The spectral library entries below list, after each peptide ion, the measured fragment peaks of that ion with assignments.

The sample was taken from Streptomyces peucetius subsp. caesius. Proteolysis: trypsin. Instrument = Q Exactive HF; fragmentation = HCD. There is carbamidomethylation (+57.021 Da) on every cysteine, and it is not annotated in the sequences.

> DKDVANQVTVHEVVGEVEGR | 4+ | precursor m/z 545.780
157.133 ... 0.269
158.092 ... 0.178 [y1-NH3]
159.077 ... 0.153 [internal GE-CO]
173.128 ... 0.148 [internal VT-CO]
175.119 ... 0.608 [y1]
183.114 ... 0.201 [internal VT-H2O]
185.129 ... 0.261
187.071 ... 0.207 [internal GE]
187.107 ... 0.123
198.029 ... 0.101
201.124 ... 0.188 [internal VT]
211.107 ... 0.101 [internal EV-H2O]
224.599 ... 0.143
224.624 ... 0.228
226.120 ... 0.138 [b2-H2O]
229.120 ... 0.123 [internal EV]
232.140 ... 0.751 [y2]
237.133 ... 0.114 [internal VH]
239.114 ... 0.141 [internal HE-CO]
241.082 ... 0.107
242.150 ... 0.116
249.100 ... 0.108 [internal HE-H2O]
250.860 ... 0.095
267.111 ... 0.227 [internal HE]
301.514 ... 0.237
314.169 ... 0.113
330.669 ... 0.103
331.220 ... 0.153
338.182 ... 0.169 [internal TVH]
343.173 ... 0.101 [y3-H2O]
344.154 ... 0.157 [y3-NH3]
348.166 ... 0.119 [internal VHE-H2O]
359.157 ... 0.183 [b3]
361.182 ... 0.772 [y3]
366.177 ... 0.154 [internal VHE]
377.668 ... 0.099 [b7-NH3²⁺]
430.236 ... 0.116
458.223 ... 0.411 [b4]
460.251 ... 0.662 [y4]
467.227 ... 0.153 [internal TVHE]
485.257 ... 0.096
529.264 ... 0.272 [b5]
549.792 ... 0.117
555.782 ... 0.393 [y10²⁺]
566.293 ... 0.115
571.282 ... 0.144 [y5-H2O]
588.304 ... 0.100
589.294 ... 0.200 [y5]
606.328 ... 0.261
646.316 ... 1.000 [y6]
660.320 ... 0.164 [b12-NH3²⁺]
663.368 ... 0.136
665.363 ... 0.197
668.829 ... 0.282 [b12²⁺]
719.375 ... 0.107
727.387 ... 0.299
745.384 ... 0.426 [y7]
762.904 ... 0.180
770.350 ... 0.210
844.451 ... 0.284 [y8]
889.430 ... 0.126
973.487 ... 0.450 [y9]
1110.558 ... 0.158 [y10]
1280.150 ... 0.114
How sure: almost certain

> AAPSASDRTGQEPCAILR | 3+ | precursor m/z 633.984
136.076 ... 0.131
141.103 ... 0.106
143.082 ... 0.079 [b2]
155.119 ... 0.046
157.097 ... 0.322 [internal PS-CO]
167.081 ... 0.167 [internal PS-H2O]
173.128 ... 0.085
175.119 ... 0.458 [y1]
183.113 ... 0.052
185.092 ... 0.155 [internal PS]
200.139 ... 0.165
201.124 ... 0.095
226.119 ... 0.100
227.102 ... 0.061 [internal EP]
228.134 ... 0.043
238.119 ... 0.127 [internal APS-H2O]
256.130 ... 0.058 [internal APS]
264.173 ... 0.045
271.176 ... 0.071 [y2-NH3]
279.133 ... 0.198
288.202 ... 0.056 [y2]
301.516 ... 0.101
365.209 ... 0.143 [y6²⁺]
384.261 ... 0.040 [y3-NH3]
401.286 ... 0.043 [y3]
408.224 ... 0.085
472.326 ... 0.084 [y4]
515.238 ... 0.043
563.760 ... 0.040
571.279 ... 0.045
580.619 ... 0.068
581.312 ... 0.057
586.623 ... 0.090 [y16³⁺]
586.960 ... 0.135 [y16³⁺ iso1]
606.324 ... 0.050
606.796 ... 0.047
616.306 ... 0.055
626.328 ... 0.050
632.354 ... 0.105 [y5]
650.839 ... 0.183 [y11²⁺]
708.354 ... 0.066 [y12²⁺]
714.836 ... 0.098
715.349 ... 0.094
717.318 ... 0.044
729.409 ... 0.523 [y6]
743.866 ... 0.040
751.872 ... 0.303 [y13²⁺]
778.387 ... 0.046 [y14-H2O²⁺]
787.390 ... 0.554 [y14²⁺]
790.383 ... 0.053
821.898 ... 0.121 [y15-H2O²⁺]
827.894 ... 0.046
830.907 ... 1.000 [y15²⁺]
835.908 ... 0.090
836.425 ... 0.065
845.379 ... 0.053
858.449 ... 0.062 [y7]
868.441 ... 0.047
879.433 ... 0.282 [y16²⁺]
882.417 ... 0.063
932.406 ... 0.091
1029.465 ... 0.103
1043.535 ... 0.067 [y9]
1144.572 ... 0.064 [y10]
How sure: almost certain

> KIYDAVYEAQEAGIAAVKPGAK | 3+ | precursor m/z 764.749
158.092 ... 0.057
169.097 ... 0.057
175.119 ... 0.091
183.076 ... 0.093
197.092 ... 0.077
200.104 ... 0.158 [internal AQ]
214.119 ... 0.429
218.149 ... 0.056 [y2]
241.082 ... 0.073
242.150 ... 0.093 [y5-NH3²⁺]
258.108 ... 0.108 [internal QE]
279.097 ... 0.053 [internal YD]
285.156 ... 0.389
293.113 ... 0.171 [internal YE]
299.170 ... 0.056
301.506 ... 0.075
311.136 ... 0.069 [internal EAQ-H2O]
312.118 ... 0.085
313.187 ... 0.117 [internal AGIA]
329.144 ... 0.120 [internal EAQ]
335.716 ... 0.058 [y7²⁺]
350.134 ... 0.095 [internal YDA]
354.213 ... 0.119 [y4-H2O]
364.150 ... 0.095 [internal YEA]
371.234 ... 0.088 [y8²⁺]
372.225 ... 1.000 [y4]
384.265 ... 0.067
387.202 ... 0.067
412.255 ... 0.065
449.203 ... 0.080 [internal YDAV]
456.286 ... 0.056 [y10²⁺]
482.308 ... 0.055
483.296 ... 0.056 [y5-NH3]
500.321 ... 0.298 [y5]
520.276 ... 0.103 [b4]
563.332 ... 0.183
591.299 ... 0.135 [b10²⁺]
599.390 ... 0.186 [y6]
622.828 ... 0.062
655.812 ... 0.074 [b11²⁺]
662.383 ... 0.057 [a6]
664.380 ... 0.179
670.423 ... 0.375 [y7]
690.384 ... 0.346 [b6]
691.376 ... 0.141
734.412 ... 0.115
741.462 ... 0.689 [y8]
793.419 ... 0.220 [y16-NH3²⁺]
853.444 ... 0.123 [b7]
854.433 ... 0.054
892.489 ... 0.167
911.575 ... 0.422 [y10]
982.485 ... 0.147 [b8]
982.599 ... 0.119 [y11]
983.472 ... 0.098
1039.549 ... 0.111
1053.521 ... 0.140 [b9]
1096.582 ... 0.426
1111.640 ... 0.134 [y12]
1181.577 ... 0.105 [b10]
1243.654 ... 0.170
1244.654 ... 0.181
1314.684 ... 0.097
1438.668 ... 0.164 [b13]
How sure: almost certain

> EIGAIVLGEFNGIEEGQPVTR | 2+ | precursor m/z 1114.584
170.297 ... 0.056
170.408 ... 0.039
171.113 ... 0.044 [internal IG]
175.119 ... 0.109 [y1]
185.164 ... 0.069 [internal IV-CO]
197.128 ... 0.122 [internal PV]
213.160 ... 0.105 [internal IV]
215.139 ... 0.138 [a2]
225.122 ... 0.144 [b2-H2O]
242.150 ... 0.309 [internal IGA]
243.134 ... 0.088 [b2]
254.150 ... 0.100
270.145 ... 0.053
276.167 ... 0.104 [y2]
282.146 ... 0.209 [b3-H2O]
284.197 ... 0.044 [internal AIV]
300.155 ... 0.193 [b3]
301.505 ... 0.088
313.225 ... 0.059
325.186 ... 0.239 [internal QPV]
327.241 ... 0.070
341.218 ... 0.194 [internal GAIV]
343.198 ... 0.103 [a4]
353.182 ... 0.484 [b4-H2O]
355.234 ... 0.065 [internal IGAI]
357.176 ... 0.050
371.192 ... 0.559 [b4]
409.281 ... 0.051
425.238 ... 0.117
438.273 ... 0.145
439.258 ... 0.119
442.267 ... 0.068
452.248 ... 0.038
454.302 ... 0.086
455.257 ... 0.056 [y4-NH3]
456.281 ... 0.114 [a5]
466.267 ... 0.316 [b5-H2O]
470.263 ... 0.298
472.288 ... 0.604 [y4]
484.274 ... 0.304 [b5]
512.314 ... 0.048
538.324 ... 0.110
555.350 ... 0.138 [a6]
565.334 ... 0.173 [b6-H2O]
583.341 ... 0.274 [b6]
640.359 ... 0.056
657.368 ... 0.299 [y6]
786.408 ... 0.199 [y7]
915.451 ... 0.277 [y8]
1028.532 ... 0.068 [y9]
1029.562 ... 0.041 [b10]
1074.563 ... 0.045
1085.558 ... 0.355 [y10]
1199.603 ... 0.212 [y11]
1346.667 ... 0.356 [y12]
1475.722 ... 0.176 [y13]
1476.702 ... 0.131
1515.697 ... 0.094 [y14-NH3]
1532.739 ... 1.000 [y14]
1628.760 ... 0.050
1645.820 ... 0.610 [y15]
1744.893 ... 0.325 [y16]
1746.909 ... 0.133
1858.983 ... 0.065
How sure: almost certain